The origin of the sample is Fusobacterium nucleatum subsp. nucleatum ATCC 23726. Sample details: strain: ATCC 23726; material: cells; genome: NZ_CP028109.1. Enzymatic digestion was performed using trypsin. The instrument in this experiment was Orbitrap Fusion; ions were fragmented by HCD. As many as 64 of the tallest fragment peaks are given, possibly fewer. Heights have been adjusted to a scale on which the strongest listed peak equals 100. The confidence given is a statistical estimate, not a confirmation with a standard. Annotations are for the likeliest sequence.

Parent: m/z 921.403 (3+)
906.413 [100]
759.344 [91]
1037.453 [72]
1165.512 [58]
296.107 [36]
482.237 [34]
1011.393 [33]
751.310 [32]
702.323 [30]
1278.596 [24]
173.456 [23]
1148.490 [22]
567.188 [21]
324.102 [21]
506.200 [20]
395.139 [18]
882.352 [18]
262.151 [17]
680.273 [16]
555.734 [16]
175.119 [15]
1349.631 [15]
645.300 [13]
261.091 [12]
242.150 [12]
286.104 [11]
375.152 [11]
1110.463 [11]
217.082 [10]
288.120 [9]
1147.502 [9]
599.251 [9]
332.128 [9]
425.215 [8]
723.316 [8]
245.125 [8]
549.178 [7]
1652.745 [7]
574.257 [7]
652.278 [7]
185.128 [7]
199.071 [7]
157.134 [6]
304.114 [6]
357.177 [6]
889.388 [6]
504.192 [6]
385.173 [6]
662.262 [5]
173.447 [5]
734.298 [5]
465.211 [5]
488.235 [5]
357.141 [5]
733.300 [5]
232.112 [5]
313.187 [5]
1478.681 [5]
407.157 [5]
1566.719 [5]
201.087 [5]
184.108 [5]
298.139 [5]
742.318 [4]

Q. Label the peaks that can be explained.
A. y1 +R = 175.119 | y2 +S = 262.151 | y3 +Y = 425.215 | y4 +G = 482.237 | y5 +Y = 645.300 | y6 +G = 702.323 | y7 +G = 759.344 | y8 +F = 906.413 | y9 +M = 1037.453 | y10 +Q = 1165.512 | y11 +I = 1278.596 | y12 +A = 1349.631 | y13 +E = 1478.681 | y15 +SS = 1652.745 | b2 +C[Carbamidomethyl]Y = 324.102 | b3 +A = 395.139 | b5 +GD = 567.188 | b6 +I = 680.273 | b7 +A = 751.310 | b8 +M = 882.352 | b9 +E = 1011.393 | b10 +V = 1110.463 | y2-NH3 = 245.125 | y4-NH3 = 465.211 | y7-NH3 = 742.318 | y8-NH3 = 889.388 | y10-H2O = 1147.502 | y10-NH3 = 1148.490 | y10-H2O^2 = 574.257 | b5-H2O = 549.178 | b6-H2O = 662.262 | b7-H2O = 733.300 | a2 = 296.107 | a6 = 652.278 | a7 = 723.316 | int IA-CO = 157.134 | int IA = 185.128 | int SE-H2O = 199.071 | int EA = 201.087 | int SE = 217.082 | int IQ = 242.150 | int ME = 261.091 | int SSE-H2O = 286.104 | int SEA = 288.120 | int SSE = 304.114 | int AIQ = 313.187 | int AME = 332.128 | int AGDI = 357.177 | int SSEA = 375.152 | int YAGD = 407.157

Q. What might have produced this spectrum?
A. C[Carbamidomethyl]YAGDIAMEVSSEAIQMFGGYGYSR
How sure: very strong